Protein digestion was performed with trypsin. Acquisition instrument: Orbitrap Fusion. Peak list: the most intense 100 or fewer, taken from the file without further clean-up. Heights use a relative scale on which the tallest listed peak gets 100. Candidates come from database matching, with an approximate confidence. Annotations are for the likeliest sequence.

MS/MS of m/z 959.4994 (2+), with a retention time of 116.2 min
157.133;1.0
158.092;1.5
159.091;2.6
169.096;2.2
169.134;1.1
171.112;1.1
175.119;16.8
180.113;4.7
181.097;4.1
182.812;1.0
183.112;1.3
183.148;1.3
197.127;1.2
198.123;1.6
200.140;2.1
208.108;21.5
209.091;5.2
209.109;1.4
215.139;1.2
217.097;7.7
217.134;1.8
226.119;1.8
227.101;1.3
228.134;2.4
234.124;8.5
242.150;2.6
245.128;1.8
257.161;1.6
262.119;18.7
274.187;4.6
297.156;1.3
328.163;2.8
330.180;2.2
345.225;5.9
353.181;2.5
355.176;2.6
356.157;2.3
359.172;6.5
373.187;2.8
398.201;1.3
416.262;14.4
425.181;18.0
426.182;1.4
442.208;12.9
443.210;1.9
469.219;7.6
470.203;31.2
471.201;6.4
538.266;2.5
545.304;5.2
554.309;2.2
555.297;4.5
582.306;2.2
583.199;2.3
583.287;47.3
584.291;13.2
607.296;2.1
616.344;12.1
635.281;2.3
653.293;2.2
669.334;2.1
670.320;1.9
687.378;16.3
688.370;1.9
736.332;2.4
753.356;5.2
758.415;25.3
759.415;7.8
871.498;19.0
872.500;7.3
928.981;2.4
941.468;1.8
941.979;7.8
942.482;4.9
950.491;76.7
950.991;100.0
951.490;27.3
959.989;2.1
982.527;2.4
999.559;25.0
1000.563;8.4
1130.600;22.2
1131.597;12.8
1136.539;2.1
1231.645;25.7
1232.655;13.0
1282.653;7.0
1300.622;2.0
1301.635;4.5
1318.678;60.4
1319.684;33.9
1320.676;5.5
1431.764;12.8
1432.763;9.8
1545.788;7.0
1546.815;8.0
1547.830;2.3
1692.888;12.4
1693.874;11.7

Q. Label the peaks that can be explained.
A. 158.092 -> y1-NH3, 171.112 -> int(AV), 175.119 -> y1, 198.123 -> a2, 200.140 -> int(NL-CO), 208.108 -> b2-H2O, 209.091 -> b2-NH3, 209.109 -> b2-H2O+i, 217.134 -> int(PF-CO), 226.119 -> b2, 228.134 -> int(NL), 234.124 -> int(FN-CO), 242.150 -> int(QL), 245.128 -> int(PF), 257.161 -> y2-NH3, 262.119 -> int(FN), 274.187 -> y2, 345.225 -> y3, 355.176 -> b3-H2O, 356.157 -> b3-NH3, 359.172 -> int(PFN), 373.187 -> b3, 416.262 -> y4, 469.219 -> b4-H2O, 470.203 -> b4-NH3, 545.304 -> y5, 582.306 -> b5-H2O, 583.287 -> b5-NH3, 584.291 -> b5-NH3+i, 616.344 -> y6, 669.334 -> b6-H2O, 670.320 -> b6-NH3, 687.378 -> y7, 758.415 -> y8, 759.415 -> y8+i, 871.498 -> y9, 872.500 -> y9+i, 950.491 -> p-H2O(2+), 950.991 -> p-NH3(2+), 951.490 -> p-NH3(2+)+i, 982.527 -> y10-NH3, 999.559 -> y10, 1000.563 -> y10+i, 1130.600 -> y11, 1131.597 -> y11+i, 1231.645 -> y12, 1232.655 -> y12+i, 1318.678 -> y13, 1319.684 -> y13+i, 1431.764 -> y14, 1432.763 -> y14+i, 1692.888 -> y16

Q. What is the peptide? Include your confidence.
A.
1. QPFNLSTMQLAAAEAAVR [99%]